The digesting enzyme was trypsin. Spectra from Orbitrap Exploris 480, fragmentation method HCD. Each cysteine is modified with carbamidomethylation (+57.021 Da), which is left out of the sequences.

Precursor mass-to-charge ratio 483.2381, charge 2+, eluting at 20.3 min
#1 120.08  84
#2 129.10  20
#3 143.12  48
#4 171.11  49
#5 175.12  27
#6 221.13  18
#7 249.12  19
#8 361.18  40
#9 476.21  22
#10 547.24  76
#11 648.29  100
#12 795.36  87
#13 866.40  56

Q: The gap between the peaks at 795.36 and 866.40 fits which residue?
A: Delta = 71.04; match: alanine (A) (residue mass 71.04).

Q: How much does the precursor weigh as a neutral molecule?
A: 964.462 Da [(m/z − 1.00728) × 2].

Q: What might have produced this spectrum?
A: VAFTADGER
Assignment confidence: high
Alternatives: none in contention

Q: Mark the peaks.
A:
mz,ion
648.29,y6
795.36,y7
120.08,Imm-F
547.24,y5
866.40,y8
171.11,b2
143.12,a2
361.18,y3
175.12,y1
476.21,y4
249.12,int. FT
221.13,int. FT-CO

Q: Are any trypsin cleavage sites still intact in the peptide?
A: No site was missed.